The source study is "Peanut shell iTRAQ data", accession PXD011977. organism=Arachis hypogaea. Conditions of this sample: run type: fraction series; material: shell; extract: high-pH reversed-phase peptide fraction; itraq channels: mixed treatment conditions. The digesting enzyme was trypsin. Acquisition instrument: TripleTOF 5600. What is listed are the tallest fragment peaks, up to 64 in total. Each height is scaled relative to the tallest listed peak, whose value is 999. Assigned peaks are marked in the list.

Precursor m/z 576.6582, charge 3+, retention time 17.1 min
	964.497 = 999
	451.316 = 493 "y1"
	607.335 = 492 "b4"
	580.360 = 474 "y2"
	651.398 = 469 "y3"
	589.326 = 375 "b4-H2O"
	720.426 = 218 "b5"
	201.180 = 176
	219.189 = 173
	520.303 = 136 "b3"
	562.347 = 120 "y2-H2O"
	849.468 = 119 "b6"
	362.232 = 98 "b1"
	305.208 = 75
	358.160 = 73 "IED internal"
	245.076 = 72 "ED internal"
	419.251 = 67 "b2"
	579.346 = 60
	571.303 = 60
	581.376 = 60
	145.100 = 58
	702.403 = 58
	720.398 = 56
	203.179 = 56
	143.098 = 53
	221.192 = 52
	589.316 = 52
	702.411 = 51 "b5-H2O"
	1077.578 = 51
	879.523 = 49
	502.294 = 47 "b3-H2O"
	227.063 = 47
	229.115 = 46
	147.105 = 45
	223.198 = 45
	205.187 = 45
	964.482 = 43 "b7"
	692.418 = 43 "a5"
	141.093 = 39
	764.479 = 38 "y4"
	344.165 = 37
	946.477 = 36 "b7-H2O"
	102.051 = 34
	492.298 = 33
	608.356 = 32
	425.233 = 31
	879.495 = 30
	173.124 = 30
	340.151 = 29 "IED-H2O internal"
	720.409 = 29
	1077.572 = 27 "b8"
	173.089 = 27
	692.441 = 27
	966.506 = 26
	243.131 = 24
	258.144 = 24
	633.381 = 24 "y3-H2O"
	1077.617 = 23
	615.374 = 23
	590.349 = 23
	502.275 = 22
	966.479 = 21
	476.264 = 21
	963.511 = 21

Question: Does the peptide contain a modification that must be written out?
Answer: Yes, modified as follows: an iTRAQ 8-plex tag on the N-terminus and an iTRAQ 8-plex tag on K11.

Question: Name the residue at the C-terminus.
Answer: K, that is, lysine.

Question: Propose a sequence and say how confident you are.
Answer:
1. (+304.21)-GGTSIEDLAEK(+304.21) [0.99]